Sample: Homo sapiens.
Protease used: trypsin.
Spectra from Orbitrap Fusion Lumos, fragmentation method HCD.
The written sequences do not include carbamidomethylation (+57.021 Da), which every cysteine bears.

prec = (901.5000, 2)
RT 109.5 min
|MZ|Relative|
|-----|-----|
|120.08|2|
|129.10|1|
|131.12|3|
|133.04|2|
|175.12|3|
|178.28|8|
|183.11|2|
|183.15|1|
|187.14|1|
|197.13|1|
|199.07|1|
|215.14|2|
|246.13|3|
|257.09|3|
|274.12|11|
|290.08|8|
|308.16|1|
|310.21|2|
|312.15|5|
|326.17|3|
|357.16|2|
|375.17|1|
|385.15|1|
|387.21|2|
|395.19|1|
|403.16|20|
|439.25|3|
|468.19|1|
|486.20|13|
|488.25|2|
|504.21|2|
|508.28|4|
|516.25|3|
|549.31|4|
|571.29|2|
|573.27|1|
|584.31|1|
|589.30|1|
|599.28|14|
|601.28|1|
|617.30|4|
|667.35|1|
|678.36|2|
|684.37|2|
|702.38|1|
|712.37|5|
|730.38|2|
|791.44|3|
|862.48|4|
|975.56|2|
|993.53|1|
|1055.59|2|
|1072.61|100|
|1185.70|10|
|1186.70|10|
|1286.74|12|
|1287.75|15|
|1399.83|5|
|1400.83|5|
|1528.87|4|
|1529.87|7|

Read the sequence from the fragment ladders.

Charge 2+ and m/z 901.5000 put the neutral mass of the precursor at 1800.985 Da.

From a start of water plus a proton (19.018), the y ions read from the C-terminal end:
y1 175.12: +156.10 = R
y? 549.31: +374.19 = unidentified residues
y? 678.36: +129.05 = E
y? 791.44: +113.08 = L/I
y? 862.48: +71.04 = A
y? 975.56: +113.08 = L/I
y? 1072.61: +97.05 = P
y? 1185.70: +113.09 = L/I
y? 1286.74: +101.04 = T
y? 1399.83: +113.09 = L/I
y? 1528.87: +129.04 = E
Last y -> MH+ (whole peptide): 273.12 = maybe C(+57.02) + L/I, or S + W; order not shown

b ladder, read from the N-terminal end, beginning with a proton (1.007):
b2 274.12: +273.11 = maybe C(+57.02) + L/I, or S + W; order not shown
b3 403.16: +129.04 = E
b4 516.25: +113.09 = L/I
b5 617.30: +101.05 = T
b6 730.38: +113.08 = L/I

Combined: (273.11 Da)ELTLPLALE(374.19 Da)R. These steps give only the mass of each gap. Any L could be I.

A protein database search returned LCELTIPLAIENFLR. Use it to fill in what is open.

Gap 273.11 -> LC[Carbamidomethyl] (273.115)
Gap 374.19 -> NFL (374.195)
Total: 1800.981 Da calculated, 1800.985 Da from the precursor.

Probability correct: 0.99
Fragment assignments: 120.08 (imm(F)), 133.04 (imm(C(cam))), 175.12 (y1), 187.14 (LT-CO internal), 197.13 (LT-H2O internal), 215.14 (LT internal), 246.13 (a2), 274.12 (b2), 290.08 (CE internal), 375.17 (a3), 385.15 (b3-H2O), 403.16 (b3), 488.25 (a4), 504.21 (CELT internal), 516.25 (b4), 549.31 (y4), 589.30 (a5), 599.28 (b5-H2O), 617.30 (b5), 678.36 (y5), 702.38 (a6), 712.37 (b6-H2O), 730.38 (b6), 791.44 (y6), 862.48 (y7), 975.56 (y8), 1055.59 (y9-NH3), 1072.61 (y9), 1185.70 (y10), 1186.70 (y10 M+1), 1286.74 (y11), 1287.75 (y11 M+1), 1399.83 (y12), 1400.83 (y12 M+1), 1528.87 (y13), 1529.87 (y13 M+1)